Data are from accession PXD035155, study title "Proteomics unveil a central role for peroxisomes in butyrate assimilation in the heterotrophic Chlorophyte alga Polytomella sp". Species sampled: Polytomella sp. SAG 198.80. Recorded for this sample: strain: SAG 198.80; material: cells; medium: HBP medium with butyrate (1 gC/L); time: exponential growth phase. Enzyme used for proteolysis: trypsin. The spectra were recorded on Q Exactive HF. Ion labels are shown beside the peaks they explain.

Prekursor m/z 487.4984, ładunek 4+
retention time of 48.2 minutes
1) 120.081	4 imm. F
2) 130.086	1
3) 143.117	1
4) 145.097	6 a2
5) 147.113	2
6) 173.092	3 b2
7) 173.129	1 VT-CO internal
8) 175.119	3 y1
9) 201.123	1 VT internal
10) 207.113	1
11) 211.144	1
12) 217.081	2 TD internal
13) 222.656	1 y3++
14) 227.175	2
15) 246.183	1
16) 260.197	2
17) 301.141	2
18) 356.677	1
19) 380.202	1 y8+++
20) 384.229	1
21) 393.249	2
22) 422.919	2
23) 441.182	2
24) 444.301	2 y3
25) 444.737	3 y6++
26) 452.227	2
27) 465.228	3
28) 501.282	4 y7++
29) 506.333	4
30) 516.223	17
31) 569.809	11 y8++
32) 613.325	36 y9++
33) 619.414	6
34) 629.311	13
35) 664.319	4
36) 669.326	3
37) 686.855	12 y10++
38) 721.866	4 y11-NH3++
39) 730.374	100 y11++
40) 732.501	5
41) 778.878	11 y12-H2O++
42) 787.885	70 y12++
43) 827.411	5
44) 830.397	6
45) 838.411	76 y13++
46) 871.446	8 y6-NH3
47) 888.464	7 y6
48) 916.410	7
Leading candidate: TAVTDSFSHLWEELRR (prob. 99%)
Mods: none | Elemental formula: C86H131N25O27 | Monoisotopic mass: 1945.9646 Da | Precursor error: -0.1 ppm | Explained intensity: 79% | Cleavages seen: 11 of 15 | Source protein: DUF1664 domain-containing protein (PPAR00522_LOCUS17073, A0A7S0YRK8) | Residues: 144-159